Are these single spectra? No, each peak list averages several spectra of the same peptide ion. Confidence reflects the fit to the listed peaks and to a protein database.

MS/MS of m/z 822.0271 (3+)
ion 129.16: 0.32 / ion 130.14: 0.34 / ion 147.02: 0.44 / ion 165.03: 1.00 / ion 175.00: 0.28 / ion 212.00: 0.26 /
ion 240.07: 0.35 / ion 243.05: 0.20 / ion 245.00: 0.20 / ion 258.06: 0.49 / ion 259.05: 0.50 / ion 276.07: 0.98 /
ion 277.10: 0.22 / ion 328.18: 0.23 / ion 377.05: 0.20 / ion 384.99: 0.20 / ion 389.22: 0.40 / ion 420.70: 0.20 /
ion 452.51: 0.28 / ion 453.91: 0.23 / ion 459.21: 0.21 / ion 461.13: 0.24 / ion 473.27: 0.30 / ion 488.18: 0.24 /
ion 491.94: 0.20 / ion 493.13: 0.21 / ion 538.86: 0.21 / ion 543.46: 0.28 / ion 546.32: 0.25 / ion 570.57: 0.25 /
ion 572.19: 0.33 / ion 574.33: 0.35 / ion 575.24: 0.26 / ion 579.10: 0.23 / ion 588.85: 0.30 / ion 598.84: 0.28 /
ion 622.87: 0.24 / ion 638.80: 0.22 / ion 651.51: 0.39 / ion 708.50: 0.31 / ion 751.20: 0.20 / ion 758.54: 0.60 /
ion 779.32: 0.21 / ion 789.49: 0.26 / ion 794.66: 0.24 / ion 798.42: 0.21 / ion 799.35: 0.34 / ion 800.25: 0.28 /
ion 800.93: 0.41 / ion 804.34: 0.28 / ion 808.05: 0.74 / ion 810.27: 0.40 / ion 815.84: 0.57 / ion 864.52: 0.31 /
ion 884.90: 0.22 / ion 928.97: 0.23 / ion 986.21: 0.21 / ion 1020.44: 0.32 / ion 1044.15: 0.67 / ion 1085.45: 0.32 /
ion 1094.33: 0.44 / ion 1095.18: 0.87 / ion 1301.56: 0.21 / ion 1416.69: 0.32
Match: M(ox)Q(deam)TDDEIVVDGSHSNEDSVIEK (prob. 0.99)
Modified residues: oxidation on M1 and deamidation on Q2; Intensity explained: 40%; Bond coverage: 15 of 21; Order not shown by the fragments: M1-Q2, S12-H13, S14-S18
Fragment matches: {"y1": 147.02, "y2": 276.07, "y3": 389.22, "y4": 488.18, "y9": 1020.44, "y11++": 622.87, "y12": 1301.56, "y12++": 651.51, "y13": 1416.69, "y14++": 758.54, "y15++": 808.05, "y15+++": 538.86, "y16++": 864.52, "y17++": 928.97, "y19++": 1044.15, "y20++": 1094.33, "b4": 493.13, "b20++": 1095.18, "y1-H2O": 129.16, "b2-H2O or y2-NH3": 259.05}

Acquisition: Origin (species): Zea mays. Peptides were fragmented with HCD. MS2 resolution: low (0.5 m/z tolerance).